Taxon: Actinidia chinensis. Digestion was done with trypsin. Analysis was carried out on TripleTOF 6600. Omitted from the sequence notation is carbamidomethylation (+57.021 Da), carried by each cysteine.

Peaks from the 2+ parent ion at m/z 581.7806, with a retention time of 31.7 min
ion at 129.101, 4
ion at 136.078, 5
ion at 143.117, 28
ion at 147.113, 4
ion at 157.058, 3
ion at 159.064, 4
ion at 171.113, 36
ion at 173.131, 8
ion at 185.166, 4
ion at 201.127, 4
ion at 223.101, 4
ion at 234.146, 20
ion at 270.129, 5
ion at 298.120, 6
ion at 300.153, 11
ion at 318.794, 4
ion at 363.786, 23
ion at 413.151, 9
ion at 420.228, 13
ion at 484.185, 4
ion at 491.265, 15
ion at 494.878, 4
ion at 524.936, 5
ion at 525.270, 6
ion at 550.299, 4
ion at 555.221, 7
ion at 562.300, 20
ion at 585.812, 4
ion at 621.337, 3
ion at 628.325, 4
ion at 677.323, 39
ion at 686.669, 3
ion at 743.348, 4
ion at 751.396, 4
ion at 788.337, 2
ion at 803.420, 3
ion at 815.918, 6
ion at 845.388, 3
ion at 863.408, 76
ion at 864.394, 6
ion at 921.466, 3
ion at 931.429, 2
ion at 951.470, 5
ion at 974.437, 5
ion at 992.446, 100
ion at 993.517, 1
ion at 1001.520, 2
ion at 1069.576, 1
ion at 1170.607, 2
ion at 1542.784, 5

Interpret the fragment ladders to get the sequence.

The neutral mass of the precursor (m/z 581.7806, 2+) is 1161.547 Da.

y ladder (C-terminus first), start = water + proton (19.018):
y1 147.113: +128.095 = K
y2 234.146: +87.033 = S
y3 420.228: +186.082 = W
y4 491.265: +71.037 = A
y5 562.300: +71.035 = A
y6 677.323: +115.023 = D
y7 863.408: +186.085 = W
y8 992.446: +129.038 = E
What remains between the final y ion and the whole peptide (MH+)? 170.11 = a gap, perhaps A + V, or G + L/I

b ladder, starting at 1.007 for a proton, read from the N-terminus:
b2 171.113: +170.106 = a gap, perhaps A + V, or G + L/I
b3 300.153: +129.040 = E
b? 743.348: +443.195 = a gap of unknown composition
Last b ion to whole peptide (MH+, less water): 401.20 = a gap of unknown composition

From these steps alone: [170.106 Da]EWDAAWSK.

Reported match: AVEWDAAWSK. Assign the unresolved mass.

Gap 170.106 -> AV (170.106)
Whole peptide: calculated 1161.545 Da, measured 1161.547.

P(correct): 99%
Peak assignments: 143.117 is a2; 147.113 is y1; 171.113 is b2; 234.146 is y2; 300.153 is b3; 420.228 is y3; 491.265 is y4; 562.300 is y5; 677.323 is y6; 743.348 is b7; 845.388 is y7-H2O; 863.408 is y7; 974.437 is y8-H2O; 992.446 is y8